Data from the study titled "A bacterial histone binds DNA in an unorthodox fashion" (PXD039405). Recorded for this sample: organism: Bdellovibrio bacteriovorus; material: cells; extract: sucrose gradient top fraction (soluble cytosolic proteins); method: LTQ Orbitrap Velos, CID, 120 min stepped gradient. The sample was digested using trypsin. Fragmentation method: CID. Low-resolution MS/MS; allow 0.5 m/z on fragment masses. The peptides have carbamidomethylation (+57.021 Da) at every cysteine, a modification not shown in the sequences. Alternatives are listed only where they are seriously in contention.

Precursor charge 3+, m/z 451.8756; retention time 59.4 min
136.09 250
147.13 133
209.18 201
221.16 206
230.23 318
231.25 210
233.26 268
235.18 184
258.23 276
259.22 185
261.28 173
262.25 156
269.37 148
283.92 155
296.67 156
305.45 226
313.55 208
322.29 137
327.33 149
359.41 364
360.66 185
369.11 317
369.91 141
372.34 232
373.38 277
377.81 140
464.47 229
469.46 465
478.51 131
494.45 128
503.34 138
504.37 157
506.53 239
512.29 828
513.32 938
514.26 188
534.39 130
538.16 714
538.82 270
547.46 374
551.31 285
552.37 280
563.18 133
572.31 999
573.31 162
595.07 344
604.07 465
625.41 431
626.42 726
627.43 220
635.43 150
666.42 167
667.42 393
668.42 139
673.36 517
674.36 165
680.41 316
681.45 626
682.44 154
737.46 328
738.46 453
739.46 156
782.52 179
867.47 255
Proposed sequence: FLHAPDTYM[Oxidation]DK
Match confidence: very strong, 99%
PTMs: oxidation on M9
Formula: C61H88N14O19S
Intensity explained: 30%
Bonds covered: 7 of 10
Neutral mass: 1352.605 Da
Identified fragments: immonium Y 136.09, y1 147.13, a2 233.26, b4²⁺ 235.18, b2 261.28, b5²⁺ 283.92, b8-H2O²⁺ 464.47, b4 469.46, y9²⁺ 547.46, y4 572.31, y4+i 573.31, y10²⁺ 604.07, y5 673.36, y5+i 674.36, b6 681.45, b6+i 682.44, b7 782.52